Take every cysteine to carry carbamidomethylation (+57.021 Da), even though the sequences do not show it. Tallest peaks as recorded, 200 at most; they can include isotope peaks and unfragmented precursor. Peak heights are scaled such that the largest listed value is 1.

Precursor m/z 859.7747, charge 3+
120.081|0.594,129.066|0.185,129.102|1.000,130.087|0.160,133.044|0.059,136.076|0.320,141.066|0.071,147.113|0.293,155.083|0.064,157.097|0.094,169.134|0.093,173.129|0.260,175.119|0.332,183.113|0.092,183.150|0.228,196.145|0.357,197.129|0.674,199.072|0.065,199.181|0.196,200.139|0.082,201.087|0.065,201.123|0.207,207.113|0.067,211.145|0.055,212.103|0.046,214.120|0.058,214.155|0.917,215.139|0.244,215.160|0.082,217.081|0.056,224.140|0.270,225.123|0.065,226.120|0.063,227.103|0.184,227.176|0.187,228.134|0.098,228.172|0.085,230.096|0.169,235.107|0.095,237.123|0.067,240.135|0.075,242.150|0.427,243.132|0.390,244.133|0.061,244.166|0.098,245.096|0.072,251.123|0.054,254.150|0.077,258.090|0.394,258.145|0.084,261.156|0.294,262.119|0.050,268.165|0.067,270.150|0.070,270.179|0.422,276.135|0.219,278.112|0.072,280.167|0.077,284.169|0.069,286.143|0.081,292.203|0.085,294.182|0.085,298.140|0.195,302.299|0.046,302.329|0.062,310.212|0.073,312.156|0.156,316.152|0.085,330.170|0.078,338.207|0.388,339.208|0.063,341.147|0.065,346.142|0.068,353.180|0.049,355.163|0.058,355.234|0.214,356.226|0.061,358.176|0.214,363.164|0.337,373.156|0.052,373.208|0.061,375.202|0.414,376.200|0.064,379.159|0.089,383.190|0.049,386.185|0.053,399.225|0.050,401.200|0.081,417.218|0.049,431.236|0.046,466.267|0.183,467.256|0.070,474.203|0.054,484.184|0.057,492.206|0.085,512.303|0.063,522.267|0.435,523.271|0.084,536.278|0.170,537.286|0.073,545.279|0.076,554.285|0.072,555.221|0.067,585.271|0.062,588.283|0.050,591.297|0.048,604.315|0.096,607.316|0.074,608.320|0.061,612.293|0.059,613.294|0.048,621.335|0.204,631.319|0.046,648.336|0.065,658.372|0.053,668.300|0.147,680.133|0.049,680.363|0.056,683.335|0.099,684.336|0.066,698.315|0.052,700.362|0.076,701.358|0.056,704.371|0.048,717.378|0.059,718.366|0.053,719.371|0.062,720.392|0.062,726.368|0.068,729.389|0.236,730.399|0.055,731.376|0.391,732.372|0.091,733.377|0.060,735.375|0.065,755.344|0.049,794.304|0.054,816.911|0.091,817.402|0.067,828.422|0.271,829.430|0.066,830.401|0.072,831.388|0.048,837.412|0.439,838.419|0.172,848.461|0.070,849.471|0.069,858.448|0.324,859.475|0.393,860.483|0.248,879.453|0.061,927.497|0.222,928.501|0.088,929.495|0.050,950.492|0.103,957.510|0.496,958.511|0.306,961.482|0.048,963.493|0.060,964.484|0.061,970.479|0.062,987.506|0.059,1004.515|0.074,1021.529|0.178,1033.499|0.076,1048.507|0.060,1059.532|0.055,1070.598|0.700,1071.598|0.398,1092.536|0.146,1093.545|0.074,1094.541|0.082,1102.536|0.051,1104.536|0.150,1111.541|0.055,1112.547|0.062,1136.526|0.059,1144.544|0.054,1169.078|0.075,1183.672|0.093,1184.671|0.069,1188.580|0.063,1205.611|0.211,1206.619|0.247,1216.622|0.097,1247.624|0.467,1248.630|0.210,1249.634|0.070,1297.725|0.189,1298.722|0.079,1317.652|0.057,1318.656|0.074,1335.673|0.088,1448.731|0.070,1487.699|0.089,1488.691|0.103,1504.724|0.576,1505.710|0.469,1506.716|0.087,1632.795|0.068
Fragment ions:
mz,ion
120.081,immonium F
129.102,y1-H2O
130.087,y1-NH3
133.044,immonium C(cam)
147.113,y1
214.155,a2
215.160,a2+i
224.140,b2-H2O
225.123,b2-NH3
242.150,b2
261.156,y2
298.140,int(PEA)
316.152,int(SEV)
338.207,b3-NH3
339.208,b3-NH3+i
355.234,b3
358.176,y3-NH3
363.164,int(SFQ)
375.202,y3
386.185,int(KPC)
401.200,int(EAIS)
466.267,b4-H2O
467.256,b4-NH3
484.184,int(PCPE)
492.206,int(ESFQ)
522.267,y4
523.271,y4+i
554.285,b5-NH3
555.221,int(PCPEA)
604.315,y5-NH3
621.335,y5
700.362,b6-H2O
718.366,b6
816.911,y14^2
828.422,b7-H2O
829.430,b7-H2O+i
837.412,y7
838.419,y7+i
927.497,b8-H2O
928.501,b8-H2O+i
950.492,y8
970.479,b17-NH3^2
1004.515,y9-NH3
1021.529,y9
1216.622,y21-NH3^2
1247.624,y11
1248.630,y11+i
1249.634,y11+2i
1487.699,y13-NH3
1488.691,y13-NH3+i
1504.724,y13
1632.795,y14
Candidates:
1) QLLESFQVKPCPEAISEVFNNK | 0.99
Elemental formula: C115H181N29O36S
Precursor error: +3.0 ppm
Backbone bonds with an ion: 14 of 21
From protein: CD9 antigen (Cd9, P40240)
Residues: 169-190
Organism: Mus musculus
Precursor neutral mass: 2576.302 Da
Probable second peptide in the scan: GVLLEIEDLQANQFK (2+), giving b2 157.097, b3 270.179, y2 294.182, y5 607.316, y6 735.375, y7 848.461, y8 963.493, y9 1092.536, y10 1205.611

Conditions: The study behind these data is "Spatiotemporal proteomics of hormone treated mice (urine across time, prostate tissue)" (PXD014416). Organism of origin: Mus musculus. Conditions of this sample: material: prostate; treatment: untreated; time: 8 weeks. Digestion protease: trypsin. Instrument: Q Exactive; fragmentation: HCD.